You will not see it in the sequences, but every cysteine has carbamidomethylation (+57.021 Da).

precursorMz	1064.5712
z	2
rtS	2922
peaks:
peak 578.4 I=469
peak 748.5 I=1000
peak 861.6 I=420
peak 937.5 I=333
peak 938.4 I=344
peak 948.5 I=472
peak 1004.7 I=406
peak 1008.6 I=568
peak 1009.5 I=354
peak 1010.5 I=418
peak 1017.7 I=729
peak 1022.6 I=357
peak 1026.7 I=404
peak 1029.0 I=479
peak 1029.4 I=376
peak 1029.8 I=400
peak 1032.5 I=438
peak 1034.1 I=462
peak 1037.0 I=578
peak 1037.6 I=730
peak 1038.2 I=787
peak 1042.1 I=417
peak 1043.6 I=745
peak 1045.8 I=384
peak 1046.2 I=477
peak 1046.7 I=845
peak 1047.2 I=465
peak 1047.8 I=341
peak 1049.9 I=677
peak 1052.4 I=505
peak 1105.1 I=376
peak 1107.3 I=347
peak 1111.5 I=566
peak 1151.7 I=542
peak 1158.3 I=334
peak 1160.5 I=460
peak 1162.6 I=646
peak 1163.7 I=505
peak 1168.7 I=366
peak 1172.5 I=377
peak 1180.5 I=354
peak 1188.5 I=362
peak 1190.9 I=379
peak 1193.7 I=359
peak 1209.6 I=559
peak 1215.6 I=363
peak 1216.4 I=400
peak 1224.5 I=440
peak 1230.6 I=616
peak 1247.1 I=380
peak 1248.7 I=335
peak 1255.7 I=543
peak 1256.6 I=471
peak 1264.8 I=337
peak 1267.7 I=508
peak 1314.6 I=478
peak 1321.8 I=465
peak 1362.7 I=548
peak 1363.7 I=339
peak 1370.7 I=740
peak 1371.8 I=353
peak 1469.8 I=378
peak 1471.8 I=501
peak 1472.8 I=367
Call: ADIVFLVDGSYSIGIANFVK, 90%
Modified residues: none; Chemical formula: C100H154N22O29; Theoretical neutral mass: 2127.1252 Da; Matched intensity: 18%; Protein's organism: Homo sapiens; Neutral mass: 2127.128 Da
Fragment assignments:
mz,ion
578.4,y5
748.5,y7
861.6,y8
948.5,y9
1255.7,y12
1256.6,y12 isotope
1267.7,b12
1370.7,y13
1371.8,y13 isotope
1469.8,y14

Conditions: The material is from Homo sapiens. Conditions of this sample: strain: primary aortic vascular smooth muscle cells; material: decellularized extracellular matrix; genotype: Sox9 overexpression; treatment: EGFP-CMV-Sox9 adenovirus; cell state: young (early passage). Digestion: trypsin. Mass spectrometer: Orbitrap Fusion Lumos. The fragment scans are low resolution (about ±0.5 m/z).